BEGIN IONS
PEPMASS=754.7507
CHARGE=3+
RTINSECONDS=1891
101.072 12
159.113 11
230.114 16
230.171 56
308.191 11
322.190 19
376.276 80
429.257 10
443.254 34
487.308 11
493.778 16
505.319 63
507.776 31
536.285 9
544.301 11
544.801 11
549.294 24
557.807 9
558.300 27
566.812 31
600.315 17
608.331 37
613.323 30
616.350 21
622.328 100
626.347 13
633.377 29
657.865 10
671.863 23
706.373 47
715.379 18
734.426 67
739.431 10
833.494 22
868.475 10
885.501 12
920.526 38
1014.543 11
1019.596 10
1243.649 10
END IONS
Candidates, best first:
1. [TMT6plex]-RQELEETQVSVTQEK[TMT6plex]	99%
Molecular formula: C90[13C]8H166N24[15N]2O34
Theoretical neutral mass: 2261.2269 Da
Error: +1.5 ppm
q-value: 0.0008
Source protein: Myosin-7B (Myh7b, A2AQP0)
Residues: 877-891
Protein's organism: Mus musculus
Residues the ladder does not order: R1-E3, L4-E5
Peak labels:
Imm-Q	101.072
internal TQ	230.114
whole tag	230.171
y3-18^2	308.191
b3^2	322.190
y1	376.276
b5^2	443.254
y2-18	487.308
y2	505.319
b6^2	507.776
b7-18^2	549.294
b7^2	558.300
b8-18^2	613.323
y3-17	616.350
b8^2	622.328
b3-17	626.347
y3	633.377
b9^2	671.863
b10-18^2	706.373
b10^2	715.379
y4	734.426
b4-17	739.431
y5	833.494
b5-17	868.475
b5	885.501
y6	920.526
b6	1014.543
y7	1019.596
b8	1243.649

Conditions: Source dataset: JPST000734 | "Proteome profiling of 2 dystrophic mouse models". Species of origin: Mus musculus. The sample: strain: C57BL/6 background; material: tibialis anterior muscle; health: mixed: healthy and Duchenne muscular dystrophy models; time: 16 weeks of age; multiplexed genotypes: wild type, mdx, mdx52 (3 mice each); fraction: IEF fraction 50. enzyme=trypsin. Instrument used: Q Exactive. Fragmentation used: HCD.